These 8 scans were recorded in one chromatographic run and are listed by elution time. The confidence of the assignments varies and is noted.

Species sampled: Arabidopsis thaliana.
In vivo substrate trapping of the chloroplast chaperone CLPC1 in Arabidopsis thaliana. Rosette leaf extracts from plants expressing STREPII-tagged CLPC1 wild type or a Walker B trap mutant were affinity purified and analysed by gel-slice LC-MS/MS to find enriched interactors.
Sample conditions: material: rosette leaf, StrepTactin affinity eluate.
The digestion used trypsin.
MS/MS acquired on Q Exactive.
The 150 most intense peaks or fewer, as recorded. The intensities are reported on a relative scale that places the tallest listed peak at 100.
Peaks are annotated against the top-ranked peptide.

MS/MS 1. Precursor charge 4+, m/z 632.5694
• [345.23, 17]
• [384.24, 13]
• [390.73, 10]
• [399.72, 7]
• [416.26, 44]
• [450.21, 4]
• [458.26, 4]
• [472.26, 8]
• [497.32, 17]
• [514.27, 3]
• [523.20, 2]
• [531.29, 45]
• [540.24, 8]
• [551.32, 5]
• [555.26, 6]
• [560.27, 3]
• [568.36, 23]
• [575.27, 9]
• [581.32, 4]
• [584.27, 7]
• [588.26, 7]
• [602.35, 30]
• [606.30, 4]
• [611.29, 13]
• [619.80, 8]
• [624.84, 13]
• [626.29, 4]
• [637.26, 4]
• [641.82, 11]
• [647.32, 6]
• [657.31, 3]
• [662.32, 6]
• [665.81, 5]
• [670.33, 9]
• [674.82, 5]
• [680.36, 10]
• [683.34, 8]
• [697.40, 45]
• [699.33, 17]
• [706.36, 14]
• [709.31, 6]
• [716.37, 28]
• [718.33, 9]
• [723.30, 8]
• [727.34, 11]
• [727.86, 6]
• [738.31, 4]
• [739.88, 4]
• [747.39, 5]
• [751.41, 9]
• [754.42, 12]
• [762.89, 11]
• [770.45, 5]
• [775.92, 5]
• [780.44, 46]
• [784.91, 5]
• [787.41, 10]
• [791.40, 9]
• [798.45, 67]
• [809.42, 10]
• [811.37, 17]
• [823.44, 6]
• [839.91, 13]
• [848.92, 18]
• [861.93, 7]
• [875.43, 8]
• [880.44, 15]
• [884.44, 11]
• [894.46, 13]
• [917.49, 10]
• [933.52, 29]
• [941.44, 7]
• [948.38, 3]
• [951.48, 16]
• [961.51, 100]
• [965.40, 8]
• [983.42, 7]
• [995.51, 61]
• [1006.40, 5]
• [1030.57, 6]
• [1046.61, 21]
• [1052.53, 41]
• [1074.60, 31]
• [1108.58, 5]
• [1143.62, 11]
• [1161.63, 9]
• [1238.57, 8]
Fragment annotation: 961.51: b8, 798.45: b7, 780.44: b7-H2O, 697.40: b6, 416.26: y4, 1074.60: b9, 933.52: a8, 716.37: b13(2+), 568.36: b5, 1046.61: a9, 497.32: b4, 811.37: y8, 345.23: y3, 951.48: b18(2+), 894.46: b17(2+), 384.24: b3, 611.29: y13-NH3(2+), 727.34: y15(2+), 1143.62: b10-H2O, 390.73: b7-H2O(2+), 680.36: b6-NH3, 1161.63: b10, 575.27: y12-H2O(2+), 718.33: y15-H2O(2+), 472.26: b8-H2O(2+), 723.30: y7-NH3, 619.80: y13(2+), 965.40: y10-H2O, 1238.57: y13, 540.24: y11-NH3(2+), 399.72: b7(2+), 584.27: y12(2+), 983.42: y10, 551.32: b5-NH3, 674.82: y14-H2O(2+), 770.45: a7, 581.32: b10(2+), 626.29: y6
First choice: RVQLAETYLSQAALGDANADAIGR and an aluminium ion in place of three protons (+23.958 Da), position not fixed by the fragments, very likely, 90%

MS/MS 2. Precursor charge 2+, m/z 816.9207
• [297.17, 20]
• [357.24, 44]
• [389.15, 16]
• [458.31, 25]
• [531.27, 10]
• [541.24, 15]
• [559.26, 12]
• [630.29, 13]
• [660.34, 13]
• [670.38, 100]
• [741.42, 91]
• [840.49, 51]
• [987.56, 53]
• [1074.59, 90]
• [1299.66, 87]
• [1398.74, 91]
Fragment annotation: 670.38: y6, 741.42: y7, 1398.74: y14, 1074.59: y10, 1299.66: y13, 987.56: y9, 840.49: y8, 458.31: y4, 541.24: b6-H2O, 559.26: b6
First choice: YAVN[-17.0265]GASFVAPDTPLK, likely, 70%

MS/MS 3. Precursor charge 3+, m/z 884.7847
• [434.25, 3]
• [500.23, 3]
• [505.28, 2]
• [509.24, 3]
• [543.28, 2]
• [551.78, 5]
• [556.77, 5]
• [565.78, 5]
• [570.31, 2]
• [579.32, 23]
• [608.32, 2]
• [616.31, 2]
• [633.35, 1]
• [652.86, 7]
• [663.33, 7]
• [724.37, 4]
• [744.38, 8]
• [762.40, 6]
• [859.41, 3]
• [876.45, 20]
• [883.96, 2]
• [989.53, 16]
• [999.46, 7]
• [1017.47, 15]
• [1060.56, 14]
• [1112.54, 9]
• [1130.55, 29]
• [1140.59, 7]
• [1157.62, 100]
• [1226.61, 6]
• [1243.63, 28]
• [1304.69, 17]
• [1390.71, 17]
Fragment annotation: 1130.55: b11, 1243.63: b12, 1017.47: b10, 1112.54: b11-H2O, 999.46: b10-H2O, 1140.59: y21(2+)
First choice: SGLS[+27.9949]SDTLLDILDLGAMTNPMFKGK, long shot, 15%; else S[+27.9949]GLSSDTLLDILDLGAMTNPMFKGK, long shot, 15%; else FLSSNFGNSFSINTRIHRFHDR, long shot, 5%; else [+27.9949]-SGLSSDTLLDILDLGAMTNPMFKGK, long shot, 5%

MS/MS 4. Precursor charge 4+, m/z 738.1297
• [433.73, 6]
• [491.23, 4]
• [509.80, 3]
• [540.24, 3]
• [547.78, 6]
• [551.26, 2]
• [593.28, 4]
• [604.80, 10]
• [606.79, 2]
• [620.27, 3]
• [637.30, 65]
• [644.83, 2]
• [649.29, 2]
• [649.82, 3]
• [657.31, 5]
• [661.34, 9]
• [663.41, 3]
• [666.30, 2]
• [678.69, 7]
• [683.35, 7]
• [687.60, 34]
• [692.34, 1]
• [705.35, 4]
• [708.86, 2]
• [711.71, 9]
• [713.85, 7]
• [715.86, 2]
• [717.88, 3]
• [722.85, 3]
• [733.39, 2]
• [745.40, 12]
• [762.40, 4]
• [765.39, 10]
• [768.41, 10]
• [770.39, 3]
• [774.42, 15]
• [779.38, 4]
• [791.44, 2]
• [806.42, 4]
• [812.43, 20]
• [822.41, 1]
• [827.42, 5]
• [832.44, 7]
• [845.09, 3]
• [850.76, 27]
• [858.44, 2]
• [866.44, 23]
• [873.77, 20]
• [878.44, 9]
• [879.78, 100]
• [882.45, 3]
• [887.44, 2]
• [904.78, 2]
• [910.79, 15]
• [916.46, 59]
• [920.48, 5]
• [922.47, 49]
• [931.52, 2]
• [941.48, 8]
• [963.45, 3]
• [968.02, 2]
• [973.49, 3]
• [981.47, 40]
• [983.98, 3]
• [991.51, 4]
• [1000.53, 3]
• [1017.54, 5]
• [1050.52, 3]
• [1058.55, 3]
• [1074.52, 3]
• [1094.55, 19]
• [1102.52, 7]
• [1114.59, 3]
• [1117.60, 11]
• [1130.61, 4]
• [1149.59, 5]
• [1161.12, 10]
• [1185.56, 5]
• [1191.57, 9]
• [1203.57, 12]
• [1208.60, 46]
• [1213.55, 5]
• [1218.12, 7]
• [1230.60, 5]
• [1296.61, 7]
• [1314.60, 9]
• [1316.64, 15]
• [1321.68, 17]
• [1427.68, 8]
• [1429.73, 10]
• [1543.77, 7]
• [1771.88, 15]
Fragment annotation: 879.78: y23(3+), 637.30: y5, 922.47: y24(3+), 1208.60: y10, 981.47: y8, 850.76: y22(3+), 866.44: y7, 812.43: y21(3+), 1094.55: y9, 1321.68: y11, 774.42: y20(3+), 745.40: y19(3+), 1117.60: y19(2+), 765.39: y6, 604.80: y10(2+), 768.41: y13(2+), 1161.12: y20(2+), 1191.57: y10-NH3, 661.34: y11(2+), 711.71: y18(3+), 678.69: y17(3+), 1218.12: y21(2+), 433.73: y7(2+), 547.78: y9(2+), 1017.54: y17(2+), 806.42: b15-NH3(2+), 491.23: y8(2+), 963.45: y8-H2O, 1058.55: y18-NH3(2+), 620.27: y5-NH3, 717.88: y12(2+), 882.45: y15(2+), 540.24: y4, 887.44: b24(3+), 858.44: b23(3+)
First choice: ALQSDNSTVNRVETLLNLDTKPYSDR, near certain, 99%
Chemical formula: C124H205N37O46
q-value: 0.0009

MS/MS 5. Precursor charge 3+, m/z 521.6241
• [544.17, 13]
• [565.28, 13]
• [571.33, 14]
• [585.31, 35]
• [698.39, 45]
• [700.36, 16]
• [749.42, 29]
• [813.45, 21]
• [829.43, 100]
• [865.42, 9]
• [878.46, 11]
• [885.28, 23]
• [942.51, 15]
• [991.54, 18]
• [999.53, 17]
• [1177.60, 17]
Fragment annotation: 749.42: b6, 813.45: y7, 991.54: b8, 999.53: y8, 700.36: y6, 571.33: y5
First choice: LALQHWLEAIDPR via the M+1 peak, very likely, 90%
Chemical formula: C72H112N20O19
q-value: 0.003

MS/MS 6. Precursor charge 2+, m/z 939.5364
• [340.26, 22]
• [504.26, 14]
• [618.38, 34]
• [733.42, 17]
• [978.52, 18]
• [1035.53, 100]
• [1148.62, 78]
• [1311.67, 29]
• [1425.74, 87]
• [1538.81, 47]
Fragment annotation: 1035.53: y11, 1425.74: y14, 1148.62: y12, 1538.81: y15, 618.38: y6, 1311.67: y13, 340.26: b3, 978.52: y10, 733.42: y7
First choice: ILLLNYIGGSTN[+0.9840]TGILSK, very likely, 90%
Chemical formula: C85H144N20O27
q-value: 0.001

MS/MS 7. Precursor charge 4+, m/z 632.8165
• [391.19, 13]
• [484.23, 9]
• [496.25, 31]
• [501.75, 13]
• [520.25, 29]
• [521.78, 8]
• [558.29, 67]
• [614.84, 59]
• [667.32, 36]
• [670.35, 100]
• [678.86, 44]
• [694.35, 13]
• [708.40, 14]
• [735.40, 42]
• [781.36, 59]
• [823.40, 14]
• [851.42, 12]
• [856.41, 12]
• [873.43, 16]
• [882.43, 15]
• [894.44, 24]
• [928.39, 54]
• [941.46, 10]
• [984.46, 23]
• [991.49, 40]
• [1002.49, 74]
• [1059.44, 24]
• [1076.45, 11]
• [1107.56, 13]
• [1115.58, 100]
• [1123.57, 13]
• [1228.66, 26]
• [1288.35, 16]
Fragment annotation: 670.35: y12-NH3(2+), 1115.58: y10, 1002.49: y9, 558.29: y10(2+), 614.84: y11(2+), 781.36: b7, 928.39: b8, 678.86: y12(2+), 735.40: y13(2+), 667.32: b6, 520.25: b5, 1228.66: y11, 1059.44: b9, 501.75: y9(2+)
First choice: AHPDVFNM[+15.9949]MLQILED[-18.0106]GRLTDSK, long shot, 15%; else AHPDVFNM[+15.9949]MLQILEDGRLTD[-18.0106]SK, long shot, 10%; else AHPDVFNM[+15.9949]MLQILEDGRLT[-18.0106]DSK, long shot, 5%
Too few site-determining ions to place the modification firmly.

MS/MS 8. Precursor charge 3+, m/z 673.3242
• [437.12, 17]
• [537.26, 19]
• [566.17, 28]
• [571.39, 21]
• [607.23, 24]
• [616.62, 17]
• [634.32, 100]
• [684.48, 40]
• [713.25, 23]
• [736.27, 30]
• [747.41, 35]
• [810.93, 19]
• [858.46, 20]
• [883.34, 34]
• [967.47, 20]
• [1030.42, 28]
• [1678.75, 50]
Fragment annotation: 634.32: y5, 747.41: y6, 883.34: b8, 736.27: b7, 566.17: int(PD[+23.9581]AEE), 1030.42: b9, 607.23: b6, 537.26: y4, 616.62: y15(3+)
First choice: GIPDAEEFFLQLPENFK with an aluminium ion in place of three protons (+23.958 Da) (unlocalised), toss-up, 40%